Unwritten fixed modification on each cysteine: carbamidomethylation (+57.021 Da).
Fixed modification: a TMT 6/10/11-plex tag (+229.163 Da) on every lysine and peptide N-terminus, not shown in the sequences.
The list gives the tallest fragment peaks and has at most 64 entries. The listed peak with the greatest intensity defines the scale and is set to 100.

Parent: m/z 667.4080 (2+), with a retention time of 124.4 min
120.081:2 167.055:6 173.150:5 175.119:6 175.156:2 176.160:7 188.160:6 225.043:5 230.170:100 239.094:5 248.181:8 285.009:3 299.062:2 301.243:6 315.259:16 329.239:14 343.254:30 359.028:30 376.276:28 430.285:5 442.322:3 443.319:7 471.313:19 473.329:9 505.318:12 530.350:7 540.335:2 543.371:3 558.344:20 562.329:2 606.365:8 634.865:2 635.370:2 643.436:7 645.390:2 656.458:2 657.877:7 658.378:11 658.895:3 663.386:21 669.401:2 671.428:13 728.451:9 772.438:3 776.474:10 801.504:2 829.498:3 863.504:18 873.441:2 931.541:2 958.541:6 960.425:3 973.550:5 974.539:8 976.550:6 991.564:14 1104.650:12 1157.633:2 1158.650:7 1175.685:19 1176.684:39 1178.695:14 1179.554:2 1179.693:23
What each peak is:
  376.276 y1
  505.318 y2
  606.365 y3
  663.386 y4
  776.474 y5
  863.504 y6
  991.564 y7
  343.254 b1
  471.313 b2
  558.344 b3
  671.428 b4
  728.451 b5
  829.498 b6
  958.541 b7
  973.550 y7-18
  974.539 y7-17
  540.335 b3-18
  315.259 a1
  443.319 a2
  530.350 a3
  643.436 a4
  801.504 a6
  658.895 precursor-17^2
  230.170 whole tag
Likeliest peptide: LQSLGTEK
Reliability: firm
Elemental formula: C53[13C]8H106N12[15N]2O18 | Mass error: -0.3 ppm | Share of listed intensity explained: 56% | Bond coverage: 7 of 7 | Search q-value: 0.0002 | Source protein: Envoplakin (EVPL, Q92817) | Residues: 576-583

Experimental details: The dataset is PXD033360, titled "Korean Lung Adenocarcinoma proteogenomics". The analysed material came from Homo sapiens. For digestion, trypsin was used. The fragmentation method was HCD, and the measurements were made on Q Exactive.